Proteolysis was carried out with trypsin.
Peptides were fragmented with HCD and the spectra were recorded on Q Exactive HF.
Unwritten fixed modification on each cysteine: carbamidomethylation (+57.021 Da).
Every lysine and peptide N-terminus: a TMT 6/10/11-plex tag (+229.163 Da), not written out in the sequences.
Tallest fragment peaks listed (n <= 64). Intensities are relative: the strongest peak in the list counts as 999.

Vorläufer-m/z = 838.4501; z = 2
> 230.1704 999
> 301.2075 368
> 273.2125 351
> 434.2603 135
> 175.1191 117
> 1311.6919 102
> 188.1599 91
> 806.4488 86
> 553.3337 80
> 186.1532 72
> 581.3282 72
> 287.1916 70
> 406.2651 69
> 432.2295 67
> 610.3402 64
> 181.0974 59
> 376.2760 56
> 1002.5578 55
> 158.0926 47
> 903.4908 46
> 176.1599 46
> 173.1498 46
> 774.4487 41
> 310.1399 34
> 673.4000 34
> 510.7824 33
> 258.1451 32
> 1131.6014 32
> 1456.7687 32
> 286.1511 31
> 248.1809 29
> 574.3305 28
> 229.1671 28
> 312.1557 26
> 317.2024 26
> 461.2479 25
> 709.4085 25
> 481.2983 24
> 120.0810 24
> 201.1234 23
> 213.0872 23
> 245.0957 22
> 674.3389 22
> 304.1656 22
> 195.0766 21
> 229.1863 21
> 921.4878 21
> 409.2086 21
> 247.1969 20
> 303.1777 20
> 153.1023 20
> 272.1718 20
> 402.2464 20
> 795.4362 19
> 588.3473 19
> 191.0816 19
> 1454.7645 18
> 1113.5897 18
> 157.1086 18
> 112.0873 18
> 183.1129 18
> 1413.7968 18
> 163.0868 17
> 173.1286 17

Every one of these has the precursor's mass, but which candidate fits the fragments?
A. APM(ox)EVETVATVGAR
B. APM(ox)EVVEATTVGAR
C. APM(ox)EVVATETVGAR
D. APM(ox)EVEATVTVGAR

Choose A, APM(ox)EVETVATVGAR. Number of matched b and y ions: 11 for A, 8 for B, 8 for C and 9 for D.

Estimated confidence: 99%
Annotation: 112.0873 -> immonium R-NH3, 157.1086 -> y1-H2O+, 158.0926 -> y1-NH3+, 175.1191 -> y1+, 230.1704 -> tag ion, 258.1451 -> internal-TVG, 273.2125 -> a1+, 286.1511 -> y3-NH3+, 301.2075 -> b1+, 303.1777 -> y3+, 402.2464 -> y4+, 481.2983 -> b3-CH4SO+, 574.3305 -> y6+, 610.3402 -> b4-CH4SO+, 673.4000 -> y7+, 674.3389 -> b4+, 709.4085 -> b5-CH4SO+, 774.4487 -> y8+, 806.4488 -> prec-CH4SO++, 903.4908 -> y9+, 1002.5578 -> y10+, 1113.5897 -> y11-H2O+, 1131.6014 -> y11+, 1311.6919 -> y13-CH4SO+